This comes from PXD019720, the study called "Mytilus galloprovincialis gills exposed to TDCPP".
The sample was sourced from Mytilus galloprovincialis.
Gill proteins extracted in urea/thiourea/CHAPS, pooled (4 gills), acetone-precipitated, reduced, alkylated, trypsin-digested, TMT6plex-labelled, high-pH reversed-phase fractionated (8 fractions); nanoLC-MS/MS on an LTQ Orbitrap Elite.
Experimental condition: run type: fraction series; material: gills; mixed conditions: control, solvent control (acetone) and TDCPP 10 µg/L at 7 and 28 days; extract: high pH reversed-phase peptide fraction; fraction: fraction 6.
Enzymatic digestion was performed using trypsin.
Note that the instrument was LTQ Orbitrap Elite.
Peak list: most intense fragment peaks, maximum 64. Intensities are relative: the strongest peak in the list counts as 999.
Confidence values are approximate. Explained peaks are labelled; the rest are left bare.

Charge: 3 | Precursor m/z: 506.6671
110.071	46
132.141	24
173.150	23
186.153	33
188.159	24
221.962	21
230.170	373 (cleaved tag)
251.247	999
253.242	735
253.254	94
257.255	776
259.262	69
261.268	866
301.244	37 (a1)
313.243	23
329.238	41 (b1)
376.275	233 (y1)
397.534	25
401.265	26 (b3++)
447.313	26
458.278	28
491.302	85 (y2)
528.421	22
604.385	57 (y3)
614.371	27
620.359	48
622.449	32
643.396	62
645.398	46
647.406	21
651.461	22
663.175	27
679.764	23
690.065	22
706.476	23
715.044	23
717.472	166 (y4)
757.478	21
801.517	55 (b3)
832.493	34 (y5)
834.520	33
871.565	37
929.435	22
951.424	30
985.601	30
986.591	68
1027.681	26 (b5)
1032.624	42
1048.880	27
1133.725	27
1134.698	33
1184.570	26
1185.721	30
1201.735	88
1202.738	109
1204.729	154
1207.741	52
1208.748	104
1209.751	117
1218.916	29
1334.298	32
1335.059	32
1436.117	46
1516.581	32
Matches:
* [+229.1629]-VK[+229.1629]DLLDK[+229.1629]: 90%
Modified residues: a TMT 6/10/11-plex tag on the N-terminus, a TMT 6/10/11-plex tag on K2 and a TMT 6/10/11-plex tag on K7
Explained intensity: 17%
From protein: UTP--glucose-1-phosphate uridylyltransferase (MGAL_10B071031, A0A8B6ET33)
Location: 115-121
Species: Mytilus galloprovincialis
Precursor neutral mass: 1516.979 Da
Order taken from the database: none